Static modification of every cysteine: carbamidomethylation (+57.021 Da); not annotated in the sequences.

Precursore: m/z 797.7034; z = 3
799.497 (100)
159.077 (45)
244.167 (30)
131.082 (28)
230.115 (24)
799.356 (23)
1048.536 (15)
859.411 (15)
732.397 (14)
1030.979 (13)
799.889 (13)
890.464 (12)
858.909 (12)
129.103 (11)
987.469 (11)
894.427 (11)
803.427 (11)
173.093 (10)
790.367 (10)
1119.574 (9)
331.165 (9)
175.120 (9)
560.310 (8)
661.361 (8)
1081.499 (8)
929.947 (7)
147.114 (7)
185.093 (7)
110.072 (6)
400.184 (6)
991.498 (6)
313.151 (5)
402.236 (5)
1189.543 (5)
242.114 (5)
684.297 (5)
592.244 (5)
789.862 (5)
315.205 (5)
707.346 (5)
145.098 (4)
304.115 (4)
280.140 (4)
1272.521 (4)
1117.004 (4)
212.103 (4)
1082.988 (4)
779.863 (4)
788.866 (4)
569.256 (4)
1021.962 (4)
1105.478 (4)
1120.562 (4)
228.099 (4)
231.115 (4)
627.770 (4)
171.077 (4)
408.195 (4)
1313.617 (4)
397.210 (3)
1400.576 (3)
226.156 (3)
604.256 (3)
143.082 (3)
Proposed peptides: no reliable match
Neutral mass: 2390.088 Da

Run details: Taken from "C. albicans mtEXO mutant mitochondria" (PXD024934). Sample organism: Candida albicans. Conditions of this sample: material: isolated mitochondria; extract: FASP trypsin digest. Digestion protease: trypsin. The measurements used LTQ Orbitrap Elite as the mass spectrometer and HCD for fragmentation.